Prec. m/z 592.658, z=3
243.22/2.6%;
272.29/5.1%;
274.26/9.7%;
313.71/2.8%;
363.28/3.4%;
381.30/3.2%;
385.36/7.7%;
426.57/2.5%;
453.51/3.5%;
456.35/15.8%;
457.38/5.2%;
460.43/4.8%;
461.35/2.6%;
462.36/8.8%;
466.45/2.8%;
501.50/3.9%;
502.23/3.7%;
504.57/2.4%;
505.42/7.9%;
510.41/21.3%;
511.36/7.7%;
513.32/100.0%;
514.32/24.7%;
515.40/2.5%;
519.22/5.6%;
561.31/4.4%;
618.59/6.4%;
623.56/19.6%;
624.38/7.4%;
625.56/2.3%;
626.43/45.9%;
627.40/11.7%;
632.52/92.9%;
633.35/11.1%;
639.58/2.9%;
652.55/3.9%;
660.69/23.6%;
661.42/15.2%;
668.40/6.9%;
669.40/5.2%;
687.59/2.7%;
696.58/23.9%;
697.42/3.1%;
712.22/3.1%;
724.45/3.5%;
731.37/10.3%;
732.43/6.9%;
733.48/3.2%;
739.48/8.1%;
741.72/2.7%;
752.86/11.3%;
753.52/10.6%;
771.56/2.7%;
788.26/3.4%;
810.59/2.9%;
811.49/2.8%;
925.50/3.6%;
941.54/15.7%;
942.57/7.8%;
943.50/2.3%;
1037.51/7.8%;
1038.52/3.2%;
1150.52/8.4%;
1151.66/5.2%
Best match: NPQHPYTQALIGAIPR
Assignment confidence: fairly high
Calculated monoisotopic mass: 1774.9479 Da; Matched intensity: 66%; Backbone bonds with an ion: 7 of 15; Source protein: Peptide ABC transporter ATP-binding protein (B9G79_08220, A0A1Z3N7Z0); Residues: 246-261; Measured neutral mass: 1774.952 Da
Fragment matches: y(2) = 272.29, y(6)^2 = 313.71, y(3) = 385.36, y(4) = 456.35, y(4) isotope = 457.38, b(9)-H2O^2 = 510.41, y(5) = 513.32, y(5) isotope = 514.32, b(11)-H2O^2 = 623.56, y(6) = 626.43, y(6) isotope = 627.40, b(11)^2 = 632.52, b(12)^2 = 660.69, b(13)^2 = 696.58, y(7) = 739.48, b(14)^2 = 752.86, y(8) = 810.59, b(9) = 1037.51, b(9) isotope = 1038.52, b(10) = 1150.52, b(10) isotope = 1151.66

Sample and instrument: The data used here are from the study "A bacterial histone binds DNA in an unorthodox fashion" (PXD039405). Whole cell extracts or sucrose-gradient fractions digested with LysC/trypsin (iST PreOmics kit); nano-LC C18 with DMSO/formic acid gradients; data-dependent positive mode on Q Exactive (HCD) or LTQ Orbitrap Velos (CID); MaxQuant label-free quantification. Sample details: organism: Bdellovibrio bacteriovorus; material: cells; extract: sucrose gradient top fraction (soluble cytosolic proteins); method: LTQ Orbitrap Velos, CID, 120 min stepped gradient. Digestion of the proteins employed trypsin. Fragmentation: CID. MS2 resolution: low (0.5 m/z tolerance).